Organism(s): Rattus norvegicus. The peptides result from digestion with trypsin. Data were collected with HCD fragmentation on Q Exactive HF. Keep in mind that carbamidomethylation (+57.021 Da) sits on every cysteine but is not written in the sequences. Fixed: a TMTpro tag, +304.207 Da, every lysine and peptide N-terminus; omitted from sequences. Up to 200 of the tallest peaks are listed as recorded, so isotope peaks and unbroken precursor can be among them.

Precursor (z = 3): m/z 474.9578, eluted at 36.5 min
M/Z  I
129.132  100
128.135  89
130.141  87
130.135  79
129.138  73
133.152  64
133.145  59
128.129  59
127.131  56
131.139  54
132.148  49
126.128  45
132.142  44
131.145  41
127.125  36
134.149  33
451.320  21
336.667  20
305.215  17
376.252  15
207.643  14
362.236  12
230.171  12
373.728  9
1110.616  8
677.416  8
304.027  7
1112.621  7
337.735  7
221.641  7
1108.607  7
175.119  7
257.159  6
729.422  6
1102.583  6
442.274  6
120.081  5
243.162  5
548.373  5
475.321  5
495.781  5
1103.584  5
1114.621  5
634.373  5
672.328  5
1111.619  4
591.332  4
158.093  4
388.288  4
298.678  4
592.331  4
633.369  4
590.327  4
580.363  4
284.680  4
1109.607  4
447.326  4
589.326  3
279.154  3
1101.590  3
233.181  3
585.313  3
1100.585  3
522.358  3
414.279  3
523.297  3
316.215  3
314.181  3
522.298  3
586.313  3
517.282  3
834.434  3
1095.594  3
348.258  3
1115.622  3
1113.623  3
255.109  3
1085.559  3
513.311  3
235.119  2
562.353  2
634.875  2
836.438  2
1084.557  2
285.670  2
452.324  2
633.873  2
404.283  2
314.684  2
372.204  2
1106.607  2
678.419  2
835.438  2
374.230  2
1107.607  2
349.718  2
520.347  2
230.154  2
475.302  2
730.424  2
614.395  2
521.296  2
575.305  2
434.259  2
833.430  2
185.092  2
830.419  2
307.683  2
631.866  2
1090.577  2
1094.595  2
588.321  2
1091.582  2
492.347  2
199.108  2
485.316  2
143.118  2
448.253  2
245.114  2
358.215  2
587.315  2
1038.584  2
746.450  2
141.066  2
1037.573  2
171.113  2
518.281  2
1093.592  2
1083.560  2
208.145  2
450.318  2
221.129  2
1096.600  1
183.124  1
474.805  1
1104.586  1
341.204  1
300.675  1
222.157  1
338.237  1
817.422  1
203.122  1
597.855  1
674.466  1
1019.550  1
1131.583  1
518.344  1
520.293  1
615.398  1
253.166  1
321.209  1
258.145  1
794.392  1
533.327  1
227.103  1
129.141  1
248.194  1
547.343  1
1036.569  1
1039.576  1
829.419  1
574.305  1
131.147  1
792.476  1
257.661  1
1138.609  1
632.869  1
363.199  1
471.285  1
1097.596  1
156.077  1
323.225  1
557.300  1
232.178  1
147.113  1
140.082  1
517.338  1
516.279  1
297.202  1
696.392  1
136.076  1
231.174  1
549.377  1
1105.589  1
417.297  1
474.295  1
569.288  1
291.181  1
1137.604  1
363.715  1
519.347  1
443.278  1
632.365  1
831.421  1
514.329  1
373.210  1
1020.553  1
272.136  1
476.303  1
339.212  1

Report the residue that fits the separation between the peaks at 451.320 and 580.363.
The gap amounts to 129.043; the matching residue is glutamate (E) at residue mass 129.043.

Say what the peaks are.
451.320 y1 +K
580.363 y2 +E
677.416 y3 +P
339.212 y3^2+
362.236 b1 +G
316.215 b3^2+ +LR
746.450 b4 +D
373.728 b4^2+
562.353 y2-H2O
614.395 b3-NH3
729.422 b4-NH3
447.326 a2
305.215 cleaved tag
126.128 tag reporter
127.125 tag reporter
127.131 tag reporter
128.129 tag reporter
128.135 tag reporter
129.132 tag reporter
129.138 tag reporter
129.141 tag reporter
130.135 tag reporter
130.141 tag reporter
131.139 tag reporter
131.145 tag reporter
131.147 tag reporter
132.142 tag reporter
132.148 tag reporter
133.145 tag reporter
133.152 tag reporter
134.149 tag reporter
374.230 b4^2+ M+1
452.324 y1 M+1
615.398 b3-NH3 M+1
678.419 y3 M+1
730.424 b4-NH3 M+1

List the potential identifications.
GLRDPEK (very likely, 95%)

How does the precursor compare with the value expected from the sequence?
The calculated value is m/z 474.9569, and the resulting error is +2.0 ppm.

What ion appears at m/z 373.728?
What appears at m/z 373.728 is b4^2+, namely the first 4 residues (GLRD), charge 2+.

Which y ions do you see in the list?
y1, y2 and y3.

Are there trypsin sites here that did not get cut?
1: after R3.